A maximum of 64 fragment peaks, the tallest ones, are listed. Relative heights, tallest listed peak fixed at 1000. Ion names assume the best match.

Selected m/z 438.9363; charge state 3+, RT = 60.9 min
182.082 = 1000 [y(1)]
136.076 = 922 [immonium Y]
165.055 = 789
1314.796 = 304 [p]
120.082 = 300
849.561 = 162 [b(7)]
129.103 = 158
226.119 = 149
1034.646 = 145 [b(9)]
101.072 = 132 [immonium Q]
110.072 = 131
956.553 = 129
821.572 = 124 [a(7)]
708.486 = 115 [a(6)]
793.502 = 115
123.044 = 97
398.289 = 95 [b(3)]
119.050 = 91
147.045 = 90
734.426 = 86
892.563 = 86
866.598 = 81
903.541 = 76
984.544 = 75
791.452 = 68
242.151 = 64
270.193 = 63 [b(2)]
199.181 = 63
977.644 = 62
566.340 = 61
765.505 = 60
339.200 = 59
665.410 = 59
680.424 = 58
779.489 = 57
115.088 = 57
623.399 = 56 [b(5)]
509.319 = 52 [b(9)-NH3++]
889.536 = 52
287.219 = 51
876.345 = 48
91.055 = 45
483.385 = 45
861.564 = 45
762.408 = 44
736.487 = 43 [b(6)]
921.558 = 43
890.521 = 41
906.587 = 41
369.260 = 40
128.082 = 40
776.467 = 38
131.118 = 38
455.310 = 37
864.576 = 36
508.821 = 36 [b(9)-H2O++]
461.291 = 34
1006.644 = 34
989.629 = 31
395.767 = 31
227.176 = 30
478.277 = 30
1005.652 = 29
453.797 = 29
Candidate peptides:
* RLKPQLLQGVY, probability 0.98
Elemental formula: C61H103N17O15
Error: +3.9 ppm
Matched intensity: 45%
Bond coverage: 7 of 10
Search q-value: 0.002

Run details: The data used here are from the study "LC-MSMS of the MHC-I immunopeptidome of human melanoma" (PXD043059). The biological source of the sample is Homo sapiens. The sample: extract: MHC class I immunoprecipitated peptides. These peptides were analyzed without prior protease digestion. Instrument = orbitrap.